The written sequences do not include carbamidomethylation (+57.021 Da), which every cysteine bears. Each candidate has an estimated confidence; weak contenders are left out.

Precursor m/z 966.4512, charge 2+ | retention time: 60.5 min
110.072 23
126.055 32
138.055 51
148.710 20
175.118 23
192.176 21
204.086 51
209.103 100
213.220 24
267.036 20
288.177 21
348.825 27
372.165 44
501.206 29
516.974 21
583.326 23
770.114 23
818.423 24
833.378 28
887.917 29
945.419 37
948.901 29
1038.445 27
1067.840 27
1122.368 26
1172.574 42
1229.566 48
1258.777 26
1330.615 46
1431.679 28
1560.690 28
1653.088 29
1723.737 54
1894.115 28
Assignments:
m/z 175.118: y1 +R
m/z 833.378: y7
m/z 1172.574: y10 +PEI
m/z 1330.615: y12 +TG
m/z 1431.679: y13 +T
m/z 209.103: b2 +AH
m/z 372.165: b3 +Y
m/z 501.206: b4 +E
m/z 110.072: immonium H
Best candidate: AHYETTGPEIWEQTGGR (90%)
PTMs: none
Chemical formula: C84H122N24O29
Precursor error: +3.6 ppm
Order taken from the database: A1-H2, T6-G7, P8-I10, W11-G16

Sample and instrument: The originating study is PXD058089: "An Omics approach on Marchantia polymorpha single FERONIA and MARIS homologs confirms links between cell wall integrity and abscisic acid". This sample is of Marchantia polymorpha origin. Peptides were generated by digestion with trypsin. How were the spectra acquired? On Q Exactive Plus, using HCD.